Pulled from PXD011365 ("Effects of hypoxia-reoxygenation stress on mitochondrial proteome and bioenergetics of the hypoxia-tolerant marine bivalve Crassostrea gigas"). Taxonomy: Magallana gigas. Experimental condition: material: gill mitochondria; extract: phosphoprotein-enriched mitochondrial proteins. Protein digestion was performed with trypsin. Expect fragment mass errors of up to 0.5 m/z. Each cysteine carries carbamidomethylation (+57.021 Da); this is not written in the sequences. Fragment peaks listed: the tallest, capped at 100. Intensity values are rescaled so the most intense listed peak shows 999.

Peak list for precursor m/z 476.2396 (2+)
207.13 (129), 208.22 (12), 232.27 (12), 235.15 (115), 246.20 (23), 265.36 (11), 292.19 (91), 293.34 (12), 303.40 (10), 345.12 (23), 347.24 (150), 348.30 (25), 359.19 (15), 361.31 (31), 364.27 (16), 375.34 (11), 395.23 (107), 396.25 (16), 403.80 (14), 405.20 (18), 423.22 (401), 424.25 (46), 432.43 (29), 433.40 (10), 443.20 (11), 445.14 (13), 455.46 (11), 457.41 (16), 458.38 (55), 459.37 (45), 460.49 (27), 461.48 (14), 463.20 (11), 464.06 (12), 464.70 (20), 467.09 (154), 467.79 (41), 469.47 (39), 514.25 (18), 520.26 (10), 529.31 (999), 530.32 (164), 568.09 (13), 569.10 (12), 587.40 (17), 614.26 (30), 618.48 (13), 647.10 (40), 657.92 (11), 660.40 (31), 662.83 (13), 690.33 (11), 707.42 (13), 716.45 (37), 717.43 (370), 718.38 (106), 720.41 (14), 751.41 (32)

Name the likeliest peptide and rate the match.
SFGMPSIGR (0.99)

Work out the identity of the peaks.
207.13 a2 | 235.15 b2 | 292.19 b3 | 345.12 y3 | 395.23 a4 | 423.22 b4 | 424.25 b4 isotope | 432.43 y4 | 433.40 y4 isotope | 467.09 precursor-H2O++ | 529.31 y5 | 530.32 y5 isotope | 660.40 y6 | 717.43 y7 | 718.38 y7 isotope

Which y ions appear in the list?
y3, y4, y5, y6 and y7.